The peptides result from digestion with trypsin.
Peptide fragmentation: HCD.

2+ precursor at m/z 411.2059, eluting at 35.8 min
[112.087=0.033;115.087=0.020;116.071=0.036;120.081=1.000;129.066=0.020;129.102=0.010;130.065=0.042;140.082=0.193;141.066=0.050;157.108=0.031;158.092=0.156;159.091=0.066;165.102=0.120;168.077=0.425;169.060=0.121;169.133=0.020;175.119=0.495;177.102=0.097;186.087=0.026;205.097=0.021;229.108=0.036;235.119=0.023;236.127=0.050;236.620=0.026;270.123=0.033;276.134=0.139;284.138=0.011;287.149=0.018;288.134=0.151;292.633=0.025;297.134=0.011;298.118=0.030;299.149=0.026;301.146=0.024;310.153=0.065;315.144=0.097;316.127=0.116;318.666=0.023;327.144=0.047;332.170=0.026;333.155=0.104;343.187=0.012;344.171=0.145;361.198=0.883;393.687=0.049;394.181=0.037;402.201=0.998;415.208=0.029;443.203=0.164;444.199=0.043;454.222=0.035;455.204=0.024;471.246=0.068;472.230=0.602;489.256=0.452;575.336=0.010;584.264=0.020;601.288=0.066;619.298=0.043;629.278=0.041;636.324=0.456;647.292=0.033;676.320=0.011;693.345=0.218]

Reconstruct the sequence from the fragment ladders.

Precursor m/z 411.2059, charge 2+, neutral mass 820.397 Da.

In the y series, reading runs from the C-terminus and begins at water plus a proton (19.018):
y1 175.119: +156.101 = R
y2 361.198: +186.079 = W
y3 489.256: +128.058 = Q
y4 636.324: +147.068 = F
y5 693.345: +57.021 = G
Intact peptide (MH+) less the final y ion: 128.06 = Q

The b ladder begins at 1.007 (a proton) and is read from the N-terminus:
b2 186.087: +185.080 = a gap (could be A + N, or G + Q, in either order)
b3 333.155: +147.068 = F
b5 647.292: +314.137 = a gap (could be Q + W, in either order)
Subtract the last b ion from the whole peptide (MH+, less water): 156.10 = R

Sequence matched: QGFQWR (theoretical mass 820.398 Da).

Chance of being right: 99%
Peak identities: 175.119 y1 +R, 361.198 y2 +W, 489.256 y3 +Q, 636.324 y4 +F, 318.666 y4++, 693.345 y5 +G, 186.087 b2 +QG, 333.155 b3 +F, 647.292 b5 +QW, 157.108 y1-H2O, 343.187 y2-H2O, 344.171 y2-NH3, 471.246 y3-H2O, 472.230 y3-NH3, 619.298 y4-NH3, 310.153 y4-NH3++, 676.320 y5-NH3, 168.077 b2-H2O, 169.060 b2-NH3, 315.144 b3-H2O, 316.127 b3-NH3, 443.203 b4-H2O, 629.278 b5-H2O, 158.092 a2, 402.201 p-H2O++, 177.102 int(GF-CO), 205.097 int(GF), 276.134 int(FQ), 112.087 imm(R-NH3), 120.081 imm(F), 159.091 imm(W)